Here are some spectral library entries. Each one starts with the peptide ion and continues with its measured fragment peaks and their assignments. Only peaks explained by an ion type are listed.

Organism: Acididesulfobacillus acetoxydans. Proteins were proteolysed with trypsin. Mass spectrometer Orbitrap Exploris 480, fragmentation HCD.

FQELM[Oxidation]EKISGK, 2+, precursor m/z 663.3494
120.08 : 76 (imm. F)
129.10 : 100 (y1-18)
147.11 : 22 (y1)
276.14 : 34 (b2)
291.17 : 37 (y3)
405.18 : 23 (b3)
532.34 : 17 (y5)
631.34 : 34 (precursor-64^2)
654.34 : 50 (precursor-18^2)
808.43 : 20 (y7)
921.51 : 19 (y8)
1050.55 : 43 (y9)
Chance of being right: 99%

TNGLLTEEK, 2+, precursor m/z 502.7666
102.06 : 28 (imm. E)
129.10 : 59 (y1-18)
147.11 : 53 (y1)
216.10 : 40 (b2)
273.12 : 33 (b3)
276.16 : 45 (y2)
493.76 : 29 (precursor-18^2)
506.25 : 66 (y4)
619.33 : 100 (y5)
789.44 : 89 (y7)
886.45 : 37 (y8-17)
Chance of being right: 90%

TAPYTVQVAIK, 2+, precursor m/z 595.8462
101.07 : 18 (imm. Q)
129.10 : 60 (y1-18)
130.09 : 24 (y1-17)
145.10 : 39 (a2)
147.11 : 51 (y1)
173.09 : 21 (b2)
242.15 : 19 (a3)
500.80 : 40 (y9-18^2)
509.80 : 95 (y9^2)
657.43 : 17 (y6)
758.48 : 100 (y7)
921.55 : 56 (y8)
1018.60 : 34 (y9)
Chance of being right: 98%